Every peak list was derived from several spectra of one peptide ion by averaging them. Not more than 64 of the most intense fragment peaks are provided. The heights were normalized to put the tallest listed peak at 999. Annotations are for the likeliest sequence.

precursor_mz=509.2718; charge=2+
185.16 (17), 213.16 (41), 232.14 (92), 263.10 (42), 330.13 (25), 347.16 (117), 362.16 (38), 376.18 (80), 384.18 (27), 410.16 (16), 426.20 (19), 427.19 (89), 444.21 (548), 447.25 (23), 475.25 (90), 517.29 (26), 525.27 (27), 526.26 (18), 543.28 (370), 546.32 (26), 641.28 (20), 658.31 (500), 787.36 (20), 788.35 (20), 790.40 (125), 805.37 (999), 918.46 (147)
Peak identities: 232.14 = y2 | 347.16 = y3 | 444.21 = y4 | 543.28 = y5 | 658.31 = y6 | 805.37 = y7 | 918.46 = y8 | 213.16 = b2 | 475.25 = b4 | 330.13 = y3-NH3 | 426.20 = y4-H2O | 427.19 = y4-NH3 | 526.26 = y5-NH3 | 641.28 = y6-NH3 | 787.36 = y7-H2O | 185.16 = a2 | 447.25 = a4 | 263.10 = FD internal | 362.16 = FDV internal | 376.18 = LFD internal | 788.35 = y7-H2O isotope
Best candidate: VLFDVPN[Deamidated]GR
Confidence in the match: firm
Modified residues: deamidation on N7
Order not fixed by the main ion series: G8-R9

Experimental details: Organism(s): Zea mays. Fragmentation type: CID.